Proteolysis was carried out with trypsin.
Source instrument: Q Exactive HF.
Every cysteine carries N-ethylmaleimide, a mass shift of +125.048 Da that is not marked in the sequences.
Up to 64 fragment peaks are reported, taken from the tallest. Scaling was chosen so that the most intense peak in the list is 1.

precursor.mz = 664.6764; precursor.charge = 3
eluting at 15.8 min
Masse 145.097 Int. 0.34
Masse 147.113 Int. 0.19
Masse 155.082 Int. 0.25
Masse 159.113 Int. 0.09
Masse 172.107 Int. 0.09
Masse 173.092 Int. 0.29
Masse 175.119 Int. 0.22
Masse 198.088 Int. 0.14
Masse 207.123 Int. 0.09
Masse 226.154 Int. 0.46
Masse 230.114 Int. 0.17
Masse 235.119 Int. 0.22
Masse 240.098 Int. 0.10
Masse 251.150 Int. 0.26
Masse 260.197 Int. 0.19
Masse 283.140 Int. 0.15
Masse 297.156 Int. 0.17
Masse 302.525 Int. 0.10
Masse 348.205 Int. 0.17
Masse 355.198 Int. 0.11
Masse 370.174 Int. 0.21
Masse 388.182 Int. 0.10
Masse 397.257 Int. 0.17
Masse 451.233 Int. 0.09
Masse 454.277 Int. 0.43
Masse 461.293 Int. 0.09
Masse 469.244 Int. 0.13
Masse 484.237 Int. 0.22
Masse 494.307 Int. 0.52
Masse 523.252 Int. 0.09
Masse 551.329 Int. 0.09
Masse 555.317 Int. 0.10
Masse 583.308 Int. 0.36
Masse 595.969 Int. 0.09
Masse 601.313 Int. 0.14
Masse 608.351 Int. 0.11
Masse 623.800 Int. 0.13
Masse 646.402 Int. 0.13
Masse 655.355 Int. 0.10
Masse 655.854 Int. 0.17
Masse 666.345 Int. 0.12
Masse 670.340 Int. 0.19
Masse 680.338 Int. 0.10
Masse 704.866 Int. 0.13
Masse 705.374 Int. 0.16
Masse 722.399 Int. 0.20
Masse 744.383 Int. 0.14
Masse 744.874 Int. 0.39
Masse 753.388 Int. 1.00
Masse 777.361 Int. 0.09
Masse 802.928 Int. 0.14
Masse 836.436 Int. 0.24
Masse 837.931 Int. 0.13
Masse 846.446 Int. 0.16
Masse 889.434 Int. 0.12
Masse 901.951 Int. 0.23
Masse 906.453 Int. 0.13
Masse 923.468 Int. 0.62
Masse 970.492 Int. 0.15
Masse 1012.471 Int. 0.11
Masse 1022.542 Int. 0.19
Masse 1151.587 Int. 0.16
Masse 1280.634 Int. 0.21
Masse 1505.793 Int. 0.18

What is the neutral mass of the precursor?
1991.007 Da, obtained as 3 × (m/z − 1.00728).

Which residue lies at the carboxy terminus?
The residue is lysine (K).

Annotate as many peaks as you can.
mz,ion
147.113,y1
260.197,y2
397.257,y3
494.307,y4
608.351,y5
722.399,y6
836.436,y7
923.468,y8
1022.542,y9
1151.587,y10
1280.634,y11
704.866,y12^2
1505.793,y13
753.388,y13^2
802.928,y14^2
846.446,y15^2
173.092,b2
388.182,b4
970.492,b9
705.374,y6-NH3
906.453,y8-NH3
744.383,y13-H2O^2
744.874,y13-NH3^2
837.931,y15-NH3^2
901.951,y16-NH3^2
155.082,b2-H2O
283.140,b3-H2O
370.174,b4-H2O
469.244,b5-H2O
145.097,a2
207.123,PH-CO internal
226.154,PK internal
230.114,TQ internal
235.119,PH internal
251.150,HL internal
348.205,PHL internal
355.198,PKE internal
583.308,PKEEV internal
670.340,PKEEVS internal

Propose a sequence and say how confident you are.
ATQSVPKEEVSNNNPHLK, probability 0.99

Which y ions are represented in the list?
y1, y2, y3, y4, y5, y6, y7, y8, y9, y10, y11, y12, y13, y14 and y15.

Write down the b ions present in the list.
b2, b4 and b9.